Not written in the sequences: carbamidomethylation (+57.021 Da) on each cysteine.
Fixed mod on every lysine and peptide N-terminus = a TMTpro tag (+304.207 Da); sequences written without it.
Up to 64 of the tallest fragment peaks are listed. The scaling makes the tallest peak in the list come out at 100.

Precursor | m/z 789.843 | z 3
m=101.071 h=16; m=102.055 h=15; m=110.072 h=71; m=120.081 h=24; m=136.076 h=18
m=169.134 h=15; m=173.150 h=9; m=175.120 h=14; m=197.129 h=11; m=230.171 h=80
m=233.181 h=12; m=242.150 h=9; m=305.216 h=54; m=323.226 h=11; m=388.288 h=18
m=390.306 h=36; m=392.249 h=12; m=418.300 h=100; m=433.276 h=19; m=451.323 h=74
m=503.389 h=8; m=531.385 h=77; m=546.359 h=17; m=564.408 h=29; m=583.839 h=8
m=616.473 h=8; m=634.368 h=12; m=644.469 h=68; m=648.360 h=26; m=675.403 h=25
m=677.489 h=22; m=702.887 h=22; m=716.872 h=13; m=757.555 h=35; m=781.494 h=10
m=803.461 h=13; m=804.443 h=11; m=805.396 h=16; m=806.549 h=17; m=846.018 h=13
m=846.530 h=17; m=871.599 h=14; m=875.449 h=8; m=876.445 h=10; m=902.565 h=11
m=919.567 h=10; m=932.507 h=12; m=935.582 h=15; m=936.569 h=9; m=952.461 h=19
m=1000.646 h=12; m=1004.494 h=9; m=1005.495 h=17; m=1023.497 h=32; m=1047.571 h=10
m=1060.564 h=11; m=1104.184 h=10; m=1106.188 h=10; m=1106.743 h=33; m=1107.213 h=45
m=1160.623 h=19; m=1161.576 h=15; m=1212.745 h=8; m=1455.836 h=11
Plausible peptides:
#1 LILINEKEELLK - very high, 99%
Explained intensity: 42%
Protein's organism: Mus musculus
Neutral mass: 2366.507 Da
Residues the ladder does not order: none
Peak assignments:
m=101.071 h=16 "n/a"; m=102.055 h=15 "imm. E"; m=110.072 h=71 "n/a"; m=120.081 h=24 "n/a"; m=136.076 h=18 "n/a"
m=169.134 h=15 "n/a"; m=173.150 h=9 "n/a"; m=175.120 h=14 "n/a"; m=197.129 h=11 "n/a"; m=230.171 h=80 "n/a"
m=233.181 h=12 "n/a"; m=242.150 h=9 "n/a"; m=305.216 h=54 "cleaved tag"; m=323.226 h=11 "n/a"; m=388.288 h=18 "n/a"
m=390.306 h=36 "a(1)"; m=392.249 h=12 "n/a"; m=418.300 h=100 "b(1)"; m=433.276 h=19 "n/a"; m=451.323 h=74 "y(1)"
m=503.389 h=8 "a(2)"; m=531.385 h=77 "b(2)"; m=546.359 h=17 "n/a"; m=564.408 h=29 "y(2)"; m=583.839 h=8 "n/a"
m=616.473 h=8 "a(3)"; m=634.368 h=12 "n/a"; m=644.469 h=68 "b(3)"; m=648.360 h=26 "n/a"; m=675.403 h=25 "n/a"
m=677.489 h=22 "y(3)"; m=702.887 h=22 "n/a"; m=716.872 h=13 "n/a"; m=757.555 h=35 "b(4)"; m=781.494 h=10 "b(8)²⁺"
m=803.461 h=13 "n/a"; m=804.443 h=11 "n/a"; m=805.396 h=16 "n/a"; m=806.549 h=17 "n/a"; m=846.018 h=13 "b(9)²⁺"
m=846.530 h=17 "n/a"; m=871.599 h=14 "b(5)"; m=875.449 h=8 "n/a"; m=876.445 h=10 "n/a"; m=902.565 h=11 "b(10)²⁺"
m=919.567 h=10 "n/a"; m=932.507 h=12 "n/a"; m=935.582 h=15 "y(5)"; m=936.569 h=9 "n/a"; m=952.461 h=19 "n/a"
m=1000.646 h=12 "b(6)"; m=1004.494 h=9 "n/a"; m=1005.495 h=17 "n/a"; m=1023.497 h=32 "n/a"; m=1047.571 h=10 "n/a"
m=1060.564 h=11 "n/a"; m=1104.184 h=10 "n/a"; m=1106.188 h=10 "n/a"; m=1106.743 h=33 "n/a"; m=1107.213 h=45 "n/a"
m=1160.623 h=19 "n/a"; m=1161.576 h=15 "n/a"; m=1212.745 h=8 "n/a"; m=1455.836 h=11 "n/a"
Further peaks fit a co-eluting peptide: QLEQEQFHAFEEMIQR/3 at m/z 789.73, with y(1) 175.12, b(2) 546.36, b(3) 675.40, b(4) 803.46, y(6) 805.40, b(5) 932.51, y(7) 952.46, y(8) 1023.50, b(6) 1060.56

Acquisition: Biological source: Mus musculus. The sample: material: medial prefrontal cortex. Enzyme used for proteolysis: trypsin. What were the spectra measured on? Orbitrap Fusion Lumos.